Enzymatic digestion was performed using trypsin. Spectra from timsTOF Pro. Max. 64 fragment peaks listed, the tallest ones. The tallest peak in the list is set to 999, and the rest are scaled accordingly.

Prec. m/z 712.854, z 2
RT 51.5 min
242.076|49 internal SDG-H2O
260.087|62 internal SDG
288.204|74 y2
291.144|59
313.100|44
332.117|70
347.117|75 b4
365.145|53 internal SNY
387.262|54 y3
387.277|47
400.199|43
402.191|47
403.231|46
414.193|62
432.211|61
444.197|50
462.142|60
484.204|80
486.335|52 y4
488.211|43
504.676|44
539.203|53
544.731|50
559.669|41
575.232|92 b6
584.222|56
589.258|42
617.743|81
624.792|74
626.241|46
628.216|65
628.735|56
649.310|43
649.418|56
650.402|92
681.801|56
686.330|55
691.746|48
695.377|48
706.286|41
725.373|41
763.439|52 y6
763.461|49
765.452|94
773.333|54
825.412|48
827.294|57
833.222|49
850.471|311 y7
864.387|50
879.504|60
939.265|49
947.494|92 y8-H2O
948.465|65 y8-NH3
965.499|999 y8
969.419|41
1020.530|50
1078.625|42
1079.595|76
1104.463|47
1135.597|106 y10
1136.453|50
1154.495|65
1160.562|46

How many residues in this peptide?
Peptide length = 13 residues.

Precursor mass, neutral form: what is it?
Take the m/z, subtract 1.00728, multiply what remains by 2, and you get 1423.693 Da.

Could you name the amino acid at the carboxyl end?
That is arginine (R).

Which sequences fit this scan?
SSDGIDSNYVVLR
Confidence: 99%
Alternatives: none found

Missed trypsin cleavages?
No missed cleavages.

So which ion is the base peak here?
The peak at m/z 965.499 is assigned to y8, which represents the last 8 residues (DSNYVVLR), charge 1+.

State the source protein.
von Willebrand factor A domain containing 11 (vwa11, A0A8C9Y1S7, Sander lucioperca), residues 489 to 501.

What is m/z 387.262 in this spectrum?
The signal at m/z 387.262 is annotated y3: the last 3 residues (VLR), charge 1+.